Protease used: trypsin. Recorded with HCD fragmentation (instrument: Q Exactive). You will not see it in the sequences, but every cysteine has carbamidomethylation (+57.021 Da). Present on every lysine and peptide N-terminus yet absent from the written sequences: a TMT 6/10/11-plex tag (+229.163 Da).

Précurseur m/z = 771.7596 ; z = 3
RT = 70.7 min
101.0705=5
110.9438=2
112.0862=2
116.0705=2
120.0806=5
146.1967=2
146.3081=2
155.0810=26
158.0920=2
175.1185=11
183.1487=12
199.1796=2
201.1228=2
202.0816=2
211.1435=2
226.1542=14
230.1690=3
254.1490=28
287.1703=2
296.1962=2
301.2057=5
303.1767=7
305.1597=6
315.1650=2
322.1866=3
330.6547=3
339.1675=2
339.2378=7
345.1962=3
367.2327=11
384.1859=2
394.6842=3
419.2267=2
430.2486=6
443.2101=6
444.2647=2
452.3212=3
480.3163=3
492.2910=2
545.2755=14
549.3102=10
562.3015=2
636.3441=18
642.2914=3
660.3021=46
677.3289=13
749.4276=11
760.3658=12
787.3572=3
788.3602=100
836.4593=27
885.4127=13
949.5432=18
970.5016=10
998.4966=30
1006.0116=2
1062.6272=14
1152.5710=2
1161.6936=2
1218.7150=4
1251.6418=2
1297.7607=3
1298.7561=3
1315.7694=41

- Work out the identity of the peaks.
  m/z 101.0705: imm. Q
m/z 112.0862: imm. R-NH3
m/z 120.0806: imm. F
m/z 155.0810: internal PG
m/z 158.0920: y1-NH3
m/z 175.1185: y1
m/z 183.1487: internal PL-CO
m/z 201.1228: internal LS
m/z 202.0816: internal SGG
m/z 211.1435: internal PL
m/z 230.1690: cleaved tag
m/z 254.1490: internal PGV
m/z 301.2057: b1
m/z 305.1597: y2-NH3
m/z 315.1650: internal LSGG
m/z 322.1866: y2
m/z 367.2327: internal LPGV
m/z 430.2486: b2
m/z 480.3163: internal PGVLL
m/z 492.2910: y4
m/z 545.2755: b3
m/z 549.3102: y5
m/z 636.3441: y6
m/z 642.2914: b4-H2O
m/z 660.3021: b4
m/z 749.4276: y7
m/z 760.3658: a5
m/z 788.3602: b5
m/z 836.4593: y8
m/z 885.4127: b6
m/z 949.5432: y9
m/z 970.5016: a7
m/z 998.4966: b7
m/z 1062.6272: y10
m/z 1152.5710: b9
m/z 1161.6936: y11
m/z 1218.7150: y12
m/z 1251.6418: b10
m/z 1297.7607: y13-H2O
m/z 1298.7561: y13-H2O isotope
m/z 1315.7694: y13

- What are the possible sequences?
  AEDDQPLPGVLLSLSGGLFR [very strong]